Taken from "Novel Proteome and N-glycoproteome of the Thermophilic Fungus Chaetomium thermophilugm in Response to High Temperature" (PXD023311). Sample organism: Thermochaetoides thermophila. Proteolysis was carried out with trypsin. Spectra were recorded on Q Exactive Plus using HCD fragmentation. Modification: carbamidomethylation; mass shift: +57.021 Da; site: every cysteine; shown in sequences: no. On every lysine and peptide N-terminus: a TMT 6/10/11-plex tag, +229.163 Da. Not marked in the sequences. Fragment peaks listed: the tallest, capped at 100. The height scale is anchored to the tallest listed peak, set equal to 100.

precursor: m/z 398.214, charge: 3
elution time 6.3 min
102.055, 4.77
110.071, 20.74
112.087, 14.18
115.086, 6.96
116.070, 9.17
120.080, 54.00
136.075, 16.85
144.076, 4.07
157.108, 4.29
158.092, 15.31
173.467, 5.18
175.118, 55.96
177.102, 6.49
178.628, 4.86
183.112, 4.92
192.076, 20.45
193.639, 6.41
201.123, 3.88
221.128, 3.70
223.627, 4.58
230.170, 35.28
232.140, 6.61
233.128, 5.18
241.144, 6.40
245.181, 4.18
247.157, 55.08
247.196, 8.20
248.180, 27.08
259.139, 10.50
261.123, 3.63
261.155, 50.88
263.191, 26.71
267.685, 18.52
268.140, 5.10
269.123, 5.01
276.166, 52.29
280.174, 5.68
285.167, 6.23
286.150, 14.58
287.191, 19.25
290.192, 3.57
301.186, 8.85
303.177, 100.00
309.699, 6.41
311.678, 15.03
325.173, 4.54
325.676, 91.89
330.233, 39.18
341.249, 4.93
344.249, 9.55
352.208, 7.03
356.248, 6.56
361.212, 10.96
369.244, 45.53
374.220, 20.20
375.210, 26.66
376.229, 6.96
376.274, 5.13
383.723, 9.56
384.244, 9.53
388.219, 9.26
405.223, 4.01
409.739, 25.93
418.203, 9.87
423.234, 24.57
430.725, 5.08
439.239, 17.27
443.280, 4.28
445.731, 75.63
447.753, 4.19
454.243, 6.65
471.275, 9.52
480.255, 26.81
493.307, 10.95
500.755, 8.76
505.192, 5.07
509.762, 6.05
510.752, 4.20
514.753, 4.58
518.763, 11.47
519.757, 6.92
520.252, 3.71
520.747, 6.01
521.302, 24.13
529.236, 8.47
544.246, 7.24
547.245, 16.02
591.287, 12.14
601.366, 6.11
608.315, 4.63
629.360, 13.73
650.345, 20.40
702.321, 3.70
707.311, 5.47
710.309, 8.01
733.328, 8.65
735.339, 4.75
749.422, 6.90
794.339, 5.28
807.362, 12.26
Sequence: RPYEDQR
Probability: 99%
PTMs: only the fixed ones; Chemical formula: C48[13C]4H82N15[15N]O16; Matched intensity: 29%; Source protein: Zn(2)-C6 fungal-type domain-containing protein (CTHT_0011610, G0S0X8); Location: 133-139; Species: Chaetomium thermophilum; Precursor neutral mass: 1191.620 Da; Order not fixed by the main ion series: none
Ion assignments: [(102.055, "immonium E"), (112.087, "immonium R-NH3"), (136.075, "immonium Y"), (157.108, "y1-H2O"), (158.092, "y1-NH3"), (175.118, "y1"), (193.639, "b1^2"), (230.170, "whole tag"), (285.167, "y2-H2O"), (286.150, "y2-NH3"), (303.177, "y2"), (388.219, "b4^2"), (418.203, "y3"), (445.731, "b5^2"), (500.755, "b6-H2O^2"), (505.192, "int PYED"), (509.762, "b6^2"), (529.236, "y4-H2O"), (547.245, "y4"), (629.360, "b3-NH3"), (710.309, "y5"), (807.362, "y6")]